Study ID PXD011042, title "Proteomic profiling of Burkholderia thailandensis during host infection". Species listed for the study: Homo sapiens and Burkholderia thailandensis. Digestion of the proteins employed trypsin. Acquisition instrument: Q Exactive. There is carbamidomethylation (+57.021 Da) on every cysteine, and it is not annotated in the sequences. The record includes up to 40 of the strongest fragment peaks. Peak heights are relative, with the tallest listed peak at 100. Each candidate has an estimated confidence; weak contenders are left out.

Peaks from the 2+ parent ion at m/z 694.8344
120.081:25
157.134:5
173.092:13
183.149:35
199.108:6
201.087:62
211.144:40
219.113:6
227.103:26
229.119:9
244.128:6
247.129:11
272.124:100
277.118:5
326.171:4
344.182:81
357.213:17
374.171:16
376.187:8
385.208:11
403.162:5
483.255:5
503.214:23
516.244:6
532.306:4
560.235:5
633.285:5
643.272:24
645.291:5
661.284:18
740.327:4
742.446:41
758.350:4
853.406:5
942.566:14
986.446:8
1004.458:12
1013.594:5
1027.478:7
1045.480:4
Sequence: AEALPEFEGTPLD, 90%
PTMs: none | Formula: C62H93N13O23 | Matched intensity: 79% | Bond coverage: 5 of 12 | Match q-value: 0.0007 | Protein match: Glutathione S-transferase domain protein (C7S16_0163, A0AAW9CWJ7) | Position in protein: 197-209 | Species: Burkholderia thailandensis | Order not shown by the fragments: A1-E2, P5-T10, L12-D13
Ion assignments: 247.13 (y2) | 344.18 (y3) | 1004.46 (y9) | 201.09 (b2) | 272.12 (b3) | 385.21 (b4) | 1045.48 (b10) | 229.12 (y2-H2O) | 326.17 (y3-H2O) | 986.45 (y9-H2O) | 1027.48 (b10-H2O) | 173.09 (a2) | 244.13 (a3) | 357.21 (a4) | 183.15 (int. LP-CO) | 199.11 (int. TP) | 211.14 (int. LP) | 227.10 (int. PE) | 277.12 (int. EF) | 374.17 (int. PEF) | 503.21 (int. PEFE) | 560.24 (int. PEFEG) | 661.28 (int. PEFEGT) | 120.08 (imm F)